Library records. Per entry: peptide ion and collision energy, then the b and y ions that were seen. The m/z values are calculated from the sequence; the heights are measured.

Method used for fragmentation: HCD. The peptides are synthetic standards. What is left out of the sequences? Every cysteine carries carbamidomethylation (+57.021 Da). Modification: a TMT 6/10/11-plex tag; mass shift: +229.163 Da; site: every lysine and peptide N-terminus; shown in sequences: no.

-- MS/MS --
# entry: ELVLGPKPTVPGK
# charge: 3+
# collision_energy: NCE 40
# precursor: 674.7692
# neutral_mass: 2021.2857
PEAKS
265.679;2 y3++
359.213;33 b1
376.276;14 y1
433.297;7 y2
472.297;41 b2
530.350;100 y3
571.365;48 b3
592.892;2 y7++
598.394;25 b7++
629.418;10 y4
641.418;8 y8++
646.921;1 b8++
669.929;15 y9++
684.449;25 b4
697.445;13 b9++
726.471;10 y10++
730.466;3 y5
741.471;19 b5
746.979;6 b10++
776.005;4 y11++
827.519;37 y6
832.547;4 y12++
1184.777;3 y7
1195.781;3 b7
1338.851;3 y9
1393.882;2 b9
1492.950;1 b10

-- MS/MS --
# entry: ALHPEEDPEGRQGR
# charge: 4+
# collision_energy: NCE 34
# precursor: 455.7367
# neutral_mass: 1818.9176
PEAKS
175.119;1 y1
276.179;5 b3++
287.164;23 y5++
301.207;11 b1
360.199;3 y3
389.226;5 b5++
400.212;100 y7++
414.291;38 b2
423.865;21 y11+++
453.748;3 b6++
457.726;4 y8++
511.261;20 b7++
522.247;13 y9++
551.350;28 b3
559.788;1 b8++
586.768;17 y10++
624.309;2 b9++
635.295;14 y11++

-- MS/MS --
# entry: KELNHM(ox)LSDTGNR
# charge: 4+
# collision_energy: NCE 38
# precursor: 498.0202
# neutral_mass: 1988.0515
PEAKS
175.119;8 y1
294.218;1 b1++
346.183;4 y3
358.739;7 b2++
360.890;20 b5+++
409.902;9 b6+++
415.281;7 b3++
447.231;29 y4
472.302;100 b4++
540.832;36 b5++
562.258;12 y5
649.290;29 y6
762.374;18 y7
943.598;3 b4

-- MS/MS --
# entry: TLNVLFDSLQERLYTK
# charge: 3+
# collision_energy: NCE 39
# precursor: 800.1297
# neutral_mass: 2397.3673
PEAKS
331.218;25 b1
376.276;27 y1
444.302;11 b2
455.290;20 y5++
477.323;16 y2
558.345;30 b3
640.387;26 y3
657.413;33 b4
683.898;100 y9++
741.412;8 y10++
753.471;19 y4
770.497;25 b5
814.946;10 y11++
823.459;9 b12++
871.488;19 y12++
917.566;8 b6
921.022;6 y13++
978.044;19 y14++
1032.593;27 b7
1034.586;17 y15++
1119.625;7 b8

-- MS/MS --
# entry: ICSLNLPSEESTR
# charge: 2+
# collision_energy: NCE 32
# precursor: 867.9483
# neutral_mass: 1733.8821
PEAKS
175.119;52 y1
276.167;8 y2
343.254;71 b1
363.199;33 y3
492.241;36 y4
503.285;27 b2
590.317;28 b3
621.284;5 y5
703.401;29 b4
708.316;4 y6
805.369;77 y7
817.444;82 b5
918.453;20 y8
930.528;100 b6
1032.496;32 y9
1114.613;6 b8
1145.580;15 y10
1232.612;28 y11
1243.655;12 b9
1372.698;10 b10
1392.642;67 y12
1459.730;4 b11
1560.778;11 b12

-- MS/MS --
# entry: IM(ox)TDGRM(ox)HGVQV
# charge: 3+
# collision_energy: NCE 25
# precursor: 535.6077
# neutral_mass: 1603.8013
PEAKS
118.086;3 y1
246.145;29 y2
450.229;48 y8++
533.765;3 b7++
602.294;26 b8++
630.805;16 b9++
680.339;100 b10++
706.364;26 b4
744.368;13 b11++

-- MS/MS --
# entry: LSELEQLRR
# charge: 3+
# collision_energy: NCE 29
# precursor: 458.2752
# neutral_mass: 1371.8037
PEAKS
175.119;39 y1
222.656;2 y3++
286.685;55 y4++
331.220;2 y2
343.254;8 b1
351.206;5 y5++
407.748;81 y6++
430.286;13 b2
515.786;11 y8++
559.329;100 b3
599.853;62 b8++
672.413;38 b4
801.456;32 b5
929.514;5 b6
1042.598;2 b7

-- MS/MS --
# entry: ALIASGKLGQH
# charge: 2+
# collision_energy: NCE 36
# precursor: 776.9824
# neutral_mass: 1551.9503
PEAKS
156.077;43 y1
284.135;2 y2
301.207;75 b1
341.157;10 y3
414.291;100 b2
454.241;11 y4
478.280;2 y7++
513.798;3 y8++
527.375;60 b3
550.366;23 b7++
570.340;3 y9++
598.413;35 b4
606.908;21 b8++
626.882;3 y10++
635.418;26 b9++
685.445;53 b5
699.448;75 b10++
742.466;6 b6
811.499;6 y5
868.520;14 y6
955.552;23 y7
1026.589;41 y8
1099.724;6 b7
1139.673;19 y9
1212.808;4 b8
1252.757;14 y10
1269.829;2 b9

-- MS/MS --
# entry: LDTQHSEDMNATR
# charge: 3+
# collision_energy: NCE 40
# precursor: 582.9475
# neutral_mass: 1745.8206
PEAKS
175.119;42 y1
276.167;6 y2
343.254;21 b1
347.204;9 y3
412.727;12 b5++
456.243;11 b6++
458.281;100 b2
461.247;14 y4
520.764;3 b7++
530.727;4 y9++
559.329;59 b3
578.278;22 b8++
592.287;72 y5
643.798;1 b9++
687.387;98 b4
707.314;34 y6
824.446;3 b5
836.357;32 y7
911.478;2 b6
923.389;81 y8
1060.448;13 y9

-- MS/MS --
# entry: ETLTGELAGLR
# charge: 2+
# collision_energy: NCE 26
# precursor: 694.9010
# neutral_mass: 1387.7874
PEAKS
359.213;50 b1
529.346;50 y5
860.456;100 b6
1030.589;50 y10